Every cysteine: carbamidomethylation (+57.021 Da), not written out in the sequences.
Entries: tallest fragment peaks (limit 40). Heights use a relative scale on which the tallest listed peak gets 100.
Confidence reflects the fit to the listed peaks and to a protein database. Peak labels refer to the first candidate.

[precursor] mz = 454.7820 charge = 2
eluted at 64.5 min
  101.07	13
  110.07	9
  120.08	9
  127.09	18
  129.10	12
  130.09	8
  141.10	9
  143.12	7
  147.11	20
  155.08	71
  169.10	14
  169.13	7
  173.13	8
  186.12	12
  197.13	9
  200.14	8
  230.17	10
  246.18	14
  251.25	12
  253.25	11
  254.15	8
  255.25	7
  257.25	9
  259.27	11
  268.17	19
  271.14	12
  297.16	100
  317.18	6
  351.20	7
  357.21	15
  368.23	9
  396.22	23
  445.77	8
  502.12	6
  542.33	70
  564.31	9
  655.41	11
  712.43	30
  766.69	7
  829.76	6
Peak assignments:
147.11: y(1)
246.18: y(2)
542.33: y(5)
655.41: y(6)
712.43: y(7)
197.13: b(2)
254.15: b(3)
129.10: y(1)-H2O
130.09: y(1)-NH3
357.21: y(3)-NH3
169.13: a(2)
445.77: precursor-H2O++
268.17: internal PGL
297.16: internal PAQ
396.22: internal PAQV
564.31: internal PGLPAQ
101.07: immonium Q
ID: VPGLPAQVK
Posterior probability: 99%
Calculated monoisotopic mass: 907.5491 Da | Matched intensity: 57% | Backbone bonds with an ion: 5 of 8 | Measured neutral mass: 907.549 Da

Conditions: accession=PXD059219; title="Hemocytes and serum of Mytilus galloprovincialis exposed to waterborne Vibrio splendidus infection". Organism of origin: Mytilus galloprovincialis. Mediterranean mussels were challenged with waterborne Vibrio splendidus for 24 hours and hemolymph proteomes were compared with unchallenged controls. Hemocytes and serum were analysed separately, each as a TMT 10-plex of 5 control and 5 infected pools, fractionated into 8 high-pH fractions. Conditions of this sample: run type: fraction series; material: hemocytes; tmt mix: 5 control and 5 Vibrio splendidus infected pools; fraction: high pH fraction 2. Proteolytic enzyme: trypsin. The measurements were made on LTQ Orbitrap Elite.